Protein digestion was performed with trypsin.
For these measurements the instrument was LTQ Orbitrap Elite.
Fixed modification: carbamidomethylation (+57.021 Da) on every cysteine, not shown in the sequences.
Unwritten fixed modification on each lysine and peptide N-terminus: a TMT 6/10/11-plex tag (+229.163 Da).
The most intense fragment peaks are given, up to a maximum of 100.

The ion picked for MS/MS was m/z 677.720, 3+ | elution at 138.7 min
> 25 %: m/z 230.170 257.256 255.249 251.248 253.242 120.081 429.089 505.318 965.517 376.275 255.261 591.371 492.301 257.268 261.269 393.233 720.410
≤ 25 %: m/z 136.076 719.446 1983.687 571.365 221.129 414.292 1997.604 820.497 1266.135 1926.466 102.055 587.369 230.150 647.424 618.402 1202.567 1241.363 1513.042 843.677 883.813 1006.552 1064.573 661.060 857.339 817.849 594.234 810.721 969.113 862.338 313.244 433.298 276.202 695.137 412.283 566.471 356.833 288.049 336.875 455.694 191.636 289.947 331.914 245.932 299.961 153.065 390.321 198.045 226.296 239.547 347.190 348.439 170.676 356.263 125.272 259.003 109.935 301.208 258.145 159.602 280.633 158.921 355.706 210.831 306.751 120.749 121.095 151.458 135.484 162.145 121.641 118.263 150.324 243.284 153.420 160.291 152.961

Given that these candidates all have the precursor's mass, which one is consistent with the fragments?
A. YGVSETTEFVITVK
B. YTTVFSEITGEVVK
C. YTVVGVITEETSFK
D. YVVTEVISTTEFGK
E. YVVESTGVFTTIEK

E, which is YVVESTGVFTTIEK.

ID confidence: secure
Matched peaks:
Imm-E: 102.055
Imm-F: 120.081
Imm-Y: 136.076
cleaved tag: 230.170
int(TGV): 258.145
y1: 376.275
b1: 393.233
b2: 492.301
y2: 505.318
b3: 591.371
y3: 618.402
y4: 719.446
b4: 720.410
y5: 820.497
b7: 965.517
b8: 1064.573